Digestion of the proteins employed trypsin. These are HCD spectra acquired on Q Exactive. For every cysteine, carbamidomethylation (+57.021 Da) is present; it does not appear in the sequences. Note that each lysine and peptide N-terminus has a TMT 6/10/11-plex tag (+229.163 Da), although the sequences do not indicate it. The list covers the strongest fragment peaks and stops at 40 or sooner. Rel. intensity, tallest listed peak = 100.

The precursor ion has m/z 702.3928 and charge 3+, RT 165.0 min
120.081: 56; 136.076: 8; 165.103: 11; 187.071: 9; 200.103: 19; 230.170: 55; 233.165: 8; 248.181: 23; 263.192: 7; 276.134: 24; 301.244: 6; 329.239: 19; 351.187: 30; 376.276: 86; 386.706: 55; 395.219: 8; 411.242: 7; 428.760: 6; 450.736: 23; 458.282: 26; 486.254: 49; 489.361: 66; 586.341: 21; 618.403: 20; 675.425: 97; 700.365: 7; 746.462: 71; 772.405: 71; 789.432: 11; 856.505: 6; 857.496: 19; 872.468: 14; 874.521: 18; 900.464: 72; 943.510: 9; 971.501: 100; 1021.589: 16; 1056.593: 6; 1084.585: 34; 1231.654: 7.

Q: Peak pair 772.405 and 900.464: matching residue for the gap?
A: Measured gap 128.059 versus residue mass 128.059: a match to glutamine (Q).

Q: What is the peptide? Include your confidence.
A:
#1 VEQDAQALFQAGELK | 0.99

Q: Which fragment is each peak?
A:
immonium F	120.081
int(DA)	187.071
int(AQ)	200.103
intact tag	230.170
int(FQ)	276.134
a1	301.244
b1	329.239
y1	376.276
y6-H2O²⁺	428.760
b2	458.282
y2	489.361
b3	586.341
y3	618.403
y4	675.425
y5	746.462
b5	772.405
y6-H2O	856.505
y6-NH3	857.496
a6	872.468
y6	874.521
b6	900.464
a7	943.510
b7	971.501
y7	1021.589
a8	1056.593
b8	1084.585
b9	1231.654

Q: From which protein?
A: Annexin A5 (ANXA5, P08758), residues 172 to 186.

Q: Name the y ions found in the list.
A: y1, y2, y3, y4, y5, y6 and y7.